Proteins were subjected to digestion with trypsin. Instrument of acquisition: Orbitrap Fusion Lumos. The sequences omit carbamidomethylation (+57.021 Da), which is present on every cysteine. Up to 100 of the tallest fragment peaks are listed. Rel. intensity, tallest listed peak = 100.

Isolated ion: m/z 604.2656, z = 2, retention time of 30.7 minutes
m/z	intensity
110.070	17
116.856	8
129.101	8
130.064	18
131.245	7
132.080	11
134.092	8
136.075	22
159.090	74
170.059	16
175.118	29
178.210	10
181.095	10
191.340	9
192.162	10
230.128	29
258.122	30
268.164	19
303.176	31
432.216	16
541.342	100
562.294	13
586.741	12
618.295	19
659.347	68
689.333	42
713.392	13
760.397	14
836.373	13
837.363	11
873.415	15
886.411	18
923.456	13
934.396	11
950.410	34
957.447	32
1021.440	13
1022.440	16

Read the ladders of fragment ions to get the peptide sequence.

Precursor m/z = 604.2656, charge = 2+, neutral mass = 1206.517 Da.

y-ion ladder, read starting at the C-terminus, from H2O plus a proton (19.018):
y1 175.118: +156.100 = R
y2 303.176: +128.058 = Q
y3 432.216: +129.040 = E
y4 618.295: +186.079 = W
y5 689.333: +71.038 = A
y6 836.373: +147.040 = M(+15.99)
y7 950.410: +114.037 = N
y8 1021.440: +71.030 = A
The whole peptide (MH+) lies 186.08 above the last y ion, matching W

Match = WANM[+15.9949]AWEQR, mass (calc.) = 1206.524 Da.

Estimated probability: 99%
Fragment matches:
Imm-W 159.090
y(1) 175.118
a(2) 230.128
b(2) 258.122
y(2) 303.176
y(3) 432.216
y(4) 618.295
y(5) 689.333
y(6) 836.373
y(7)-64 886.411
y(7) 950.410
y(8)-64 957.447
y(8) 1021.440
y(8) isotope 1022.440